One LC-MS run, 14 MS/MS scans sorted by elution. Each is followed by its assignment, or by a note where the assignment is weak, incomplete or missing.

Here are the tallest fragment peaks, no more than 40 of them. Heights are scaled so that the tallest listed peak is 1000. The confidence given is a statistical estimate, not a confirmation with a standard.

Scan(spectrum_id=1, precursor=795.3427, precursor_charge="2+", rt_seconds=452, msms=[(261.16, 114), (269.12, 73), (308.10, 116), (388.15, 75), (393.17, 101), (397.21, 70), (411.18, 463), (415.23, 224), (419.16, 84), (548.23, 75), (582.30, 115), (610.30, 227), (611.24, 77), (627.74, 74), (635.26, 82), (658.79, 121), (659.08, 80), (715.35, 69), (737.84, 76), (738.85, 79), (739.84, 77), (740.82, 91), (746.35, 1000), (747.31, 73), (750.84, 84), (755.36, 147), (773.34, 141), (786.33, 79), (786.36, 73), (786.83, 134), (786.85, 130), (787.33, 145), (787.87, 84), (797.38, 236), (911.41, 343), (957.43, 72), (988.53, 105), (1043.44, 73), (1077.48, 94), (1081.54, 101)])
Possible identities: {"C[+57.0215]LHHSIYPS[+79.9663]PGNK": "good, 95%"}
Precursor mass error: -9.4 ppm
Intensity explained: 57%
Explained peaks: 261.16 y2 | 269.12 int. PGN | 393.17 b3-H2O | 397.21 y4-H2O | 411.18 b3 | 415.23 y4 | 548.23 b4 | 635.26 b5 | 658.79 y11(2+) | 746.35 p-H3PO4(2+) | 786.33 p-H2O(2+) | 786.83 p-NH3(2+) | 787.33 p-NH3(2+) isotope | 911.41 b7 | 1077.48 b9-H3PO4 | 1081.54 y10-H3PO4

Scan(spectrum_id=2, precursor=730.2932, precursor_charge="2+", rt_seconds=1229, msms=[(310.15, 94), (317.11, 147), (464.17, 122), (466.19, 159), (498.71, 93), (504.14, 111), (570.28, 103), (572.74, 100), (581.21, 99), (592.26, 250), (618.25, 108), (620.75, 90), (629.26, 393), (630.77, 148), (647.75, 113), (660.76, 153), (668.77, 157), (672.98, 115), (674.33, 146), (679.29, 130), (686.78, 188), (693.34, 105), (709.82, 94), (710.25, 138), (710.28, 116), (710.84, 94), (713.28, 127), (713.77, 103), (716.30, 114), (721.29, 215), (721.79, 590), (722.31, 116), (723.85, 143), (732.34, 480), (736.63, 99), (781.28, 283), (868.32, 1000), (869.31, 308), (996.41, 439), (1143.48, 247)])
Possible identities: {"SN[+0.9840]NFKSAEDC[+57.0215]MR": "firm, 98%"}
Precursor mass error: -10.2 ppm
Intensity explained: 51%
Explained peaks: 317.11 b3 | 464.17 b4 | 466.19 y3 | 498.71 y8(2+) | 581.21 y4 | 592.26 b5 | 620.75 y10-NH3(2+) | 629.26 y10(2+) | 679.29 b6 | 686.78 y11(2+) | 710.25 y5 | 721.29 p-H2O(2+) | 781.28 y6 | 868.32 y7 | 996.41 y8 | 1143.48 y9

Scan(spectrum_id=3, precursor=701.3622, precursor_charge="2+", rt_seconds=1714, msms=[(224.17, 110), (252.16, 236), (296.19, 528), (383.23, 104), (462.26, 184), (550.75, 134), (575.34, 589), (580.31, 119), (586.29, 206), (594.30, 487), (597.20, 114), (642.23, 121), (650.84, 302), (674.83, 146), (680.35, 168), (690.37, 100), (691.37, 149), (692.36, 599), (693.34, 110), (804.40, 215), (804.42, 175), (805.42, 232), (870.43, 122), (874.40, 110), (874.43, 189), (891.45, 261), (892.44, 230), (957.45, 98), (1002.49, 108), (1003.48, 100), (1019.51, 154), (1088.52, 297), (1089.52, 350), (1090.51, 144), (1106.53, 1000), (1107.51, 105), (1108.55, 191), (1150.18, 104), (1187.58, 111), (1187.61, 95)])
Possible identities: {"T[-18.0106]LVSQSNDLSSLR": "tentative, 55%", "TLVS[-18.0106]QSNDLSSLR": "speculative, 15%"}
Too few site-determining ions to place the modification firmly.
Explained peaks (first sequence): 296.19 b3 | 383.23 b4 | 462.26 y4 | 580.31 b6-H2O | 594.30 y11-H2O(2+) | 650.84 y12-H2O(2+) | 690.37 y6 | 692.36 p-H2O(2+) | 804.42 y7 | 874.43 y8-NH3 | 891.45 y8 | 1002.49 y9-NH3 | 1019.51 y9 | 1088.52 y10-H2O | 1089.52 y10-NH3 | 1106.53 y10 | 1187.61 y11-H2O

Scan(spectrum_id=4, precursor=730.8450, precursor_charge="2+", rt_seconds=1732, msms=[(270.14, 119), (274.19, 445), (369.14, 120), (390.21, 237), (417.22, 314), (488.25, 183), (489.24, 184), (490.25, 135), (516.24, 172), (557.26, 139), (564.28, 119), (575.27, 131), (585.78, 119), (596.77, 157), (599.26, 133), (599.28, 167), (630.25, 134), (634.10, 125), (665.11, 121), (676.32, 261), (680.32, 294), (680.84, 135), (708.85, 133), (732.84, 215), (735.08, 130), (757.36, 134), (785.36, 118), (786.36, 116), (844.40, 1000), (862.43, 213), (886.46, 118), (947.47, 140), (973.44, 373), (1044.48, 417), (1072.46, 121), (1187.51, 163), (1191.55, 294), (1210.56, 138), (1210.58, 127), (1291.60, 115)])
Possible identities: unidentified

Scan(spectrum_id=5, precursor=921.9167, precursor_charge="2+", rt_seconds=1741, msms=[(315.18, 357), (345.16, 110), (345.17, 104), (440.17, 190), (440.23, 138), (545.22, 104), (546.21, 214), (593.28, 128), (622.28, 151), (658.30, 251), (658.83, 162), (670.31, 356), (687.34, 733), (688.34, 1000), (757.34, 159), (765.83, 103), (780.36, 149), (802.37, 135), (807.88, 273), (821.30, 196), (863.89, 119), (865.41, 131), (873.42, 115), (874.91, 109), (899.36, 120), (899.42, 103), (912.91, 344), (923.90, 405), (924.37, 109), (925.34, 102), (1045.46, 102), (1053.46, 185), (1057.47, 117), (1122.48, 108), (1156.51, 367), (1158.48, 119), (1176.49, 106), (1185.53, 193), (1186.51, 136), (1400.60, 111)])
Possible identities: {"DLNSDIGT[-18.0106]DKDPEQWK": "speculative, 25%", "DLNSDIGTD[-18.0106]KDPEQWK": "speculative, 10%"}
Too few site-determining ions to place the modification firmly.
Explained peaks (first sequence): 545.22 b5 | 593.28 y10(2+) | 658.30 b6 | 670.31 y5-NH3 | 687.34 y5 | 780.36 b8-H2O | 802.37 y6 | 807.88 y14(2+) | 912.91 p-H2O(2+) | 1156.51 b11 | 1185.53 y10

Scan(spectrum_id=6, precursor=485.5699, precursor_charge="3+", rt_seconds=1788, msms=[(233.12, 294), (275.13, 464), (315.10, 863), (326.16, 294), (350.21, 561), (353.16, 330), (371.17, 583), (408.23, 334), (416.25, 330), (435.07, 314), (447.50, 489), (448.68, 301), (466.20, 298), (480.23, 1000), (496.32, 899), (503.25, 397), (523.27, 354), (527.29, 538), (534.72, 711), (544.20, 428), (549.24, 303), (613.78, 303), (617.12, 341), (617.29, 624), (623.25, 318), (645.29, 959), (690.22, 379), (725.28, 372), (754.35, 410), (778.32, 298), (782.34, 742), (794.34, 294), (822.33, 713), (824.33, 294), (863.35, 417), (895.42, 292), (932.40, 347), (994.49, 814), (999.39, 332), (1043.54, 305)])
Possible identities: {"PGC[+57.0215]PC[+57.0215]LHHHIVK": "speculative, 25%"}
Explained peaks: 496.32 y4 | 794.34 a7 | 822.33 b7 | 1043.54 y8

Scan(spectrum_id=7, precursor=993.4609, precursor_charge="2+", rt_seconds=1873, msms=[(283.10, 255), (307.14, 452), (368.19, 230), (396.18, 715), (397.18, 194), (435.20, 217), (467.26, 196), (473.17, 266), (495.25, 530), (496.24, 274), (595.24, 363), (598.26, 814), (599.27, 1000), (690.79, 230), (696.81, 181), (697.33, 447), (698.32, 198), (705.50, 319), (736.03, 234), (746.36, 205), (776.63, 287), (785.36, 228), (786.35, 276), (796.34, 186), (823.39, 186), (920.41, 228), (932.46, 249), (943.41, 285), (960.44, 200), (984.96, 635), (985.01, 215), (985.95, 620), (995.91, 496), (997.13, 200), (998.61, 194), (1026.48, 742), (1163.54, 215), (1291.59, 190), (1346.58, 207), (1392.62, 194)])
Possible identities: {"N[-17.0265]GQLVVDNHEISVYQC[+57.0215]K": "tentative, 45%", "NGQ[-17.0265]LVVDNHEISVYQC[+57.0215]K": "speculative, 30%"}
Too few site-determining ions to place the modification firmly.
Explained peaks (first sequence): 283.10 b3 | 307.14 y2 | 368.19 a4 | 396.18 b4 | 435.20 y3 | 467.26 a5 | 495.25 b5 | 598.26 y4 | 696.81 y11(2+) | 697.33 y5 | 823.39 b8 | 920.41 b16(2+) | 943.41 b9-NH3 | 960.44 b9 | 984.96 p-NH3(2+) | 1026.48 y8 | 1163.54 y9 | 1392.62 y11

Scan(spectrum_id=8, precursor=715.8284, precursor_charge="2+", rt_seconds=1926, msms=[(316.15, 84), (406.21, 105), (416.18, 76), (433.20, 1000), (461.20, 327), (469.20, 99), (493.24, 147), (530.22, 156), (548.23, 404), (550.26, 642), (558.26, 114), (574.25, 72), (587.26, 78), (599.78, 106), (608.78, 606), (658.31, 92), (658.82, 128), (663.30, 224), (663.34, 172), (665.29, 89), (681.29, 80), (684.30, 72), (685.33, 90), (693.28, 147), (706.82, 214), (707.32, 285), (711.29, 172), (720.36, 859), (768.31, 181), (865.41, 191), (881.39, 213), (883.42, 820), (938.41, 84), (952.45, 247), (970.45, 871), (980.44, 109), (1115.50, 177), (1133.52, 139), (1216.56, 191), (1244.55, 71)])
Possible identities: {"DVTYS[-18.0106]YGLGSC[+57.0215]VK": "speculative, 35%", "DVT[-18.0106]YSYGLGSC[+57.0215]VK": "speculative, 35%"}
Too few site-determining ions to place the modification firmly.
Explained peaks (first sequence): 316.15 b3 | 406.21 y3 | 433.20 int. VTYS[-18.0106] | 461.20 b4-H2O | 493.24 y4 | 530.22 b5-H2O | 548.23 b5 | 550.26 y5 | 558.26 y10(2+) | 599.78 y11-H2O(2+) | 608.78 y11(2+) | 658.31 y12(2+) | 658.82 y12(2+) isotope | 663.34 y6 | 693.28 b6-H2O | 706.82 p-H2O(2+) | 707.32 p-H2O(2+) isotope | 711.29 b6 | 720.36 y7 | 768.31 b7 | 865.41 y8-H2O | 881.39 b8 | 883.42 y8 | 938.41 b9 | 952.45 y9 | 1115.50 y10 | 1216.56 y11

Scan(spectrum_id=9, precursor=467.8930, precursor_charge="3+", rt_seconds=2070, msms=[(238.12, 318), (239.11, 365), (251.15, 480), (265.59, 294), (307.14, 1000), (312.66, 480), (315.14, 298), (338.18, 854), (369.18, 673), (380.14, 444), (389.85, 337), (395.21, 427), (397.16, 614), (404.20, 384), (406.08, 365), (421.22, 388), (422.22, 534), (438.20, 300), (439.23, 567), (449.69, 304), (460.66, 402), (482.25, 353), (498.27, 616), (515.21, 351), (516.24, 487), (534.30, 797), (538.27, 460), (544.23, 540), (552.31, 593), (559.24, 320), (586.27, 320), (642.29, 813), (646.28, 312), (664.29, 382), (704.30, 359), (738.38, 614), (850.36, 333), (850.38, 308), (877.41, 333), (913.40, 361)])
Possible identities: none found

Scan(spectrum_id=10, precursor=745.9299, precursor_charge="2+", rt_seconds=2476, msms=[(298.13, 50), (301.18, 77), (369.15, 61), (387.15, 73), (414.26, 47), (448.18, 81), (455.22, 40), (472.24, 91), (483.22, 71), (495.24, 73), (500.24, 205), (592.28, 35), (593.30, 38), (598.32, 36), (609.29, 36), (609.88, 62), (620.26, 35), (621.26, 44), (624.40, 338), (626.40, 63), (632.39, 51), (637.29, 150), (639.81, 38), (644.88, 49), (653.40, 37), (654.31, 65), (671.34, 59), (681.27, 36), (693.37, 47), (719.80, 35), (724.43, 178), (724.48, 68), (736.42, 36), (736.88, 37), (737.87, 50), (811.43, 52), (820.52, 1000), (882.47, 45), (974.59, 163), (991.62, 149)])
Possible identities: {"NASNLK[+43.0058]PVPLIGPK": "tentative, 40%"}
Explained peaks: 301.18 y3 | 369.15 b4-H2O | 387.15 b4 | 414.26 y4 | 483.22 b5-NH3 | 500.24 b5 | 609.88 y11(2+) | 624.40 y6 | 644.88 y12-NH3(2+) | 653.40 y12(2+) | 654.31 b6-NH3 | 671.34 b6 | 820.52 y8 | 974.59 y9-NH3 | 991.62 y9

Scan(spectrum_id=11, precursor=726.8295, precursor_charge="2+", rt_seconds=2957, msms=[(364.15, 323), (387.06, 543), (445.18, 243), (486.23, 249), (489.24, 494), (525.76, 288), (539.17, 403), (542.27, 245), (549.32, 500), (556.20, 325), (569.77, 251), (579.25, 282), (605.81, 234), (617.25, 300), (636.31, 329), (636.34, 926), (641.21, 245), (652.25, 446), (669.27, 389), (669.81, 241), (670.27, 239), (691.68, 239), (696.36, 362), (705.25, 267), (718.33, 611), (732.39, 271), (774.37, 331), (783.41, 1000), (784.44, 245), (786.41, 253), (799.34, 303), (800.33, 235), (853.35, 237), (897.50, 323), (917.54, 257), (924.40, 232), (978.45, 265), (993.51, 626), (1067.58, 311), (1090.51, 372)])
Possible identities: {"EDTNN[-17.0265]LFSVQFR": "tentative, 40%"}
Explained peaks: 539.17 b5-H2O | 549.32 y4 | 636.34 y5 | 652.25 b6-H2O | 670.27 b6 | 718.33 p-NH3(2+) | 783.41 y6 | 993.51 y8 | 1090.51 y9-NH3

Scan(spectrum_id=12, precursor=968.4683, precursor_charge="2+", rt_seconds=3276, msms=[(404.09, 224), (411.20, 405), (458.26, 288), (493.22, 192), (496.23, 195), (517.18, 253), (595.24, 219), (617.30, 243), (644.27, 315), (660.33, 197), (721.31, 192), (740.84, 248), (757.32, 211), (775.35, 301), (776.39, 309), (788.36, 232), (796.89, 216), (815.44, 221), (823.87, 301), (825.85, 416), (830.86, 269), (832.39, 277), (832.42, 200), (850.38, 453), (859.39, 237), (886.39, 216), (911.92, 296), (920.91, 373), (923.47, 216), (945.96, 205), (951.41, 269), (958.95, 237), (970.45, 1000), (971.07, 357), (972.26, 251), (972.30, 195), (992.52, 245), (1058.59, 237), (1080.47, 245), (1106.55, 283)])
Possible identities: no confident match

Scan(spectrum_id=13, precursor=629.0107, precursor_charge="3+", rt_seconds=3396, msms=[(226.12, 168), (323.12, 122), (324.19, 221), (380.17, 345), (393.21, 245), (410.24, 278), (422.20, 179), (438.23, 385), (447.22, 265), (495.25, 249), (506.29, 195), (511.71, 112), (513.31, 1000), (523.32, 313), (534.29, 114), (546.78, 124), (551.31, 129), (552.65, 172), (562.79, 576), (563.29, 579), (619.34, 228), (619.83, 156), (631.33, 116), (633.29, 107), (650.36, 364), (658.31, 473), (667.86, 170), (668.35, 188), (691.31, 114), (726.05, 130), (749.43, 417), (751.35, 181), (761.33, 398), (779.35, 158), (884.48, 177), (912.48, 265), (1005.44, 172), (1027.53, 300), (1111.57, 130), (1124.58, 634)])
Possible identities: {"LLN[-17.0265]NLPLPDYVHPQLR": "tentative, 55%", "LLNN[-17.0265]LPLPDYVHPQLR": "speculative, 20%"}
Too few site-determining ions to place the modification firmly.
Explained peaks (first sequence): 226.12 int. PQ | 324.19 b3 | 410.24 a4 | 438.23 b4 | 513.31 y4 | 523.32 a5 | 534.29 b5-NH3 | 551.31 b5 | 562.79 y9(2+) | 563.29 y9(2+) isotope | 619.34 y10(2+) | 631.33 b6-NH3 | 650.36 y5 | 667.86 y11(2+) | 668.35 y11(2+) isotope | 749.43 y6 | 912.48 y7 | 1027.53 y8 | 1124.58 y9

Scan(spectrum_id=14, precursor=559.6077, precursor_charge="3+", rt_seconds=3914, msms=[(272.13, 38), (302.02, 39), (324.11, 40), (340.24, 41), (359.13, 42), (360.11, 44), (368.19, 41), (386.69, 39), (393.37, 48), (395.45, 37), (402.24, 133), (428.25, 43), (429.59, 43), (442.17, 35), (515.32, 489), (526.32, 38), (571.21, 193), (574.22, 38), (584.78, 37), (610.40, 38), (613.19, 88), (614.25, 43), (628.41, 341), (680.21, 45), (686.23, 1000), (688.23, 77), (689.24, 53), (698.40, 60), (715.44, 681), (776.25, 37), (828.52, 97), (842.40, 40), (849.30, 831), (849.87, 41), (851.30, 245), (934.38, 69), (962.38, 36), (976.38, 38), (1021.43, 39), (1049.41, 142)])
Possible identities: {"MPC[+57.0215]AED[-18.0106]YLSLILNR": "speculative, 20%", "MPC[+57.0215]AE[-18.0106]DYLSLILNR": "speculative, 15%"}
Too few site-determining ions to place the modification firmly.
Explained peaks (first sequence): 272.13 y2-NH3 | 402.24 y3 | 515.32 y4 | 628.41 y5 | 686.23 b6 | 698.40 y6-NH3 | 715.44 y6 | 828.52 y7 | 849.30 b7 | 962.38 b8 | 1049.41 b9

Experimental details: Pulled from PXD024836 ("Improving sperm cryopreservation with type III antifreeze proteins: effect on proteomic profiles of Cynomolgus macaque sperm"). Experimental condition: organism: Macaca fascicularis; material: sperm. Proteins were subjected to digestion with trypsin. Mass spectrometer: timsTOF Pro.